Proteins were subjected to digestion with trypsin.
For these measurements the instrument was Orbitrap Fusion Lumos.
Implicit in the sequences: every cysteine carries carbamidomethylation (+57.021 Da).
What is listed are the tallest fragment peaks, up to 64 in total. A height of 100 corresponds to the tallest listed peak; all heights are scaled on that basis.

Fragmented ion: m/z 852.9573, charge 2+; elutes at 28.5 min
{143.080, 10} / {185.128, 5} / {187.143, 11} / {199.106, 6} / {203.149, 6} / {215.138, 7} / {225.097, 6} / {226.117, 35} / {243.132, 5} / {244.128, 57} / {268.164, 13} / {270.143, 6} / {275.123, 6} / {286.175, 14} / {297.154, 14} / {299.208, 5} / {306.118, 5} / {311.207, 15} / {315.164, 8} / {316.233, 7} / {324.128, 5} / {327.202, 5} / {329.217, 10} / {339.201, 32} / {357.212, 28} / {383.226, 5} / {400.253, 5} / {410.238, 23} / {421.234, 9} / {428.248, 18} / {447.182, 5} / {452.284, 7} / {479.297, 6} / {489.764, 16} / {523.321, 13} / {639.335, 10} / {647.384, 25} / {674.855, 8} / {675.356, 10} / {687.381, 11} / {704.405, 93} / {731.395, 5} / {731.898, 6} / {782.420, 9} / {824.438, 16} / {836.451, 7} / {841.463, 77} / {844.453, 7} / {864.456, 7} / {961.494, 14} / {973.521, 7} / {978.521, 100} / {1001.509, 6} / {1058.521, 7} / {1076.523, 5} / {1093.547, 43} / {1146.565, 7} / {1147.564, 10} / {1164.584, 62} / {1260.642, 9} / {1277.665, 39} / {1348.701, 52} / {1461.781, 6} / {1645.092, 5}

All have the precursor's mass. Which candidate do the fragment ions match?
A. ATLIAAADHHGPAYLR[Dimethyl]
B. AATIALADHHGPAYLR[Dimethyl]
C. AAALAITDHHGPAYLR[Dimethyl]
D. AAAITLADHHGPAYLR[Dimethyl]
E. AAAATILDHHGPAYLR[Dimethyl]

AATIALADHHGPAYLR[Dimethyl], option B. b and y ions matched in the spectrum: 14 for A, 22 for B, 14 for C, 18 for D and 13 for E.

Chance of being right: 90%
Peak assignments: 143.080 = b2, 185.128 = internal-IA, 187.143 = internal-TI-CO, 203.149 = y1, 215.138 = internal-TI, 226.117 = b3-H2O, 244.128 = b3, 268.164 = internal-ATI-H2O, 275.123 = internal-HH, 286.175 = internal-ATI, 299.208 = y2-NH3, 316.233 = y2, 324.128 = internal-ADH, 329.217 = a4, 339.201 = b4-H2O, 357.212 = b4, 400.253 = a5, 410.238 = b5-H2O, 428.248 = b5, 479.297 = y3, 489.764 = y8 2+, 523.321 = b6-H2O, 639.335 = y11 2+, 647.384 = y5, 674.855 = y12 2+, 675.356 = y12 2+ isotope, 687.381 = y6-NH3, 704.405 = y6, 731.395 = y13 2+, 731.898 = y13 2+ isotope, 824.438 = y7-NH3, 841.463 = y7, 864.456 = b9, 961.494 = y8-NH3, 973.521 = a10, 978.521 = y8, 1001.509 = b10, 1076.523 = y9-NH3, 1093.547 = y9, 1146.565 = y10-H2O, 1147.564 = y10-NH3, 1164.584 = y10, 1260.642 = y11-NH3, 1277.665 = y11, 1348.701 = y12, 1461.781 = y13